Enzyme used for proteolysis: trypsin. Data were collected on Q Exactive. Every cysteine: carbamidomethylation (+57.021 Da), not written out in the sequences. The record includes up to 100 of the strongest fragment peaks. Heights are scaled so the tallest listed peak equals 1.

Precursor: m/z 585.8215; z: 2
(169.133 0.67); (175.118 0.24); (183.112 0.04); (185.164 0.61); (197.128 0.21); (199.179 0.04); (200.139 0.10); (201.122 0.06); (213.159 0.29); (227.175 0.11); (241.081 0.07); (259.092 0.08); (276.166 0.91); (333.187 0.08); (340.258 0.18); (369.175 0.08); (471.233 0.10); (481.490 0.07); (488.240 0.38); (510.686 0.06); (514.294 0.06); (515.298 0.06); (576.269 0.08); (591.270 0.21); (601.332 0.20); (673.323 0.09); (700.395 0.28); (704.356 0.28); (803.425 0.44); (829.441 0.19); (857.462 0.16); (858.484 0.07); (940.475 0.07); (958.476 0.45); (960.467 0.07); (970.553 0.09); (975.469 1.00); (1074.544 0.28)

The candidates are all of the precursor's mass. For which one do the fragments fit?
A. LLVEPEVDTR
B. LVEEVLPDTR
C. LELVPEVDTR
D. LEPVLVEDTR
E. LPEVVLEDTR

Option B, LVEEVLPDTR.

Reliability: 0.99
Fragment annotation: y1 +R at 175.12 | y2 +T at 276.17 | y4 +PD at 488.24 | y5 +L at 601.33 | y6 +V at 700.40 | y7 +E at 829.44 | y8 +E at 958.48 | b2 +LV at 213.16 | y8-H2O at 940.48 | y8-NH3^2 at 471.23 | a2 at 185.16 | int. EE-H2O at 241.08 | int. EE at 259.09